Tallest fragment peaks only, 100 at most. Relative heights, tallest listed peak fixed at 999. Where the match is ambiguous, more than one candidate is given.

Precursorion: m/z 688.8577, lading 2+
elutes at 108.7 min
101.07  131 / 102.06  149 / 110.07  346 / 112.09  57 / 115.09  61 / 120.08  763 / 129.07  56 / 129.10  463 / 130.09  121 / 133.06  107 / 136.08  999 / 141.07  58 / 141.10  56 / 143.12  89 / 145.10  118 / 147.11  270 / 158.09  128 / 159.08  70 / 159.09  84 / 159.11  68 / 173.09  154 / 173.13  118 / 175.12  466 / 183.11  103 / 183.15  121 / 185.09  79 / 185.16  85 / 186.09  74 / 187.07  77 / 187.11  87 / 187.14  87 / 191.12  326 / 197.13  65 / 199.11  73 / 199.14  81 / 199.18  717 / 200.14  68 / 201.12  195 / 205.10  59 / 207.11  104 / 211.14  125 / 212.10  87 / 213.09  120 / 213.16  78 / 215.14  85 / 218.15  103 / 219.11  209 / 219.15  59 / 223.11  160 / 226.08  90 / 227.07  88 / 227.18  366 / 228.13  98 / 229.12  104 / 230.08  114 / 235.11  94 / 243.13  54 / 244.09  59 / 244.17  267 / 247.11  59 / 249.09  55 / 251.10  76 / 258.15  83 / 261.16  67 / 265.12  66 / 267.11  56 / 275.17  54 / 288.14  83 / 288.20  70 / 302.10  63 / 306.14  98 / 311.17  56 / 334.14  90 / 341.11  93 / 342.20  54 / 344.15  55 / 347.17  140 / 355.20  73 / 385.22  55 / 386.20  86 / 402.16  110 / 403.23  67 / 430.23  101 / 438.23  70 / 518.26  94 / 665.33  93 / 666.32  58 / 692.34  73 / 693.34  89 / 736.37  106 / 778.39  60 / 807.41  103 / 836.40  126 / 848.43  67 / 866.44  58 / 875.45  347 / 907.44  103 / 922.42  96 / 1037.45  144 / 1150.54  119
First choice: LLLDDAAFDQQK
Certainty: very high
Share of listed intensity explained: 32%
Bond coverage: 10 of 11
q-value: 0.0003
Protein: SKA complex subunit 1 (ska-1, Q9XWS0)
Species: Caenorhabditis elegans
Neutral mass: 1375.701 Da
Order not shown by the fragments: none
Assigned peaks: [(147.11, "y1"), (275.17, "y2"), (403.23, "y3"), (518.26, "y4"), (665.33, "y5"), (736.37, "y6"), (807.41, "y7"), (922.42, "y8"), (1037.45, "y9"), (1150.54, "y10"), (227.18, "b2"), (129.10, "y1-H2O"), (130.09, "y1-NH3"), (258.15, "y2-NH3"), (385.22, "y3-H2O"), (386.20, "y3-NH3"), (199.18, "a2"), (302.10, "int DDA"), (334.14, "int AFD"), (342.20, "int LLD"), (344.15, "int LDD"), (101.07, "immonium Q"), (120.08, "immonium F")]

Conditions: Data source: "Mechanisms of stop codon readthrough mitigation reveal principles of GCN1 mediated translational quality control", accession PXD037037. The study covers Caenorhabditis elegans and Homo sapiens. Proteolysis was carried out with trypsin. Precursors were fragmented using HCD; instrument: Q Exactive HF.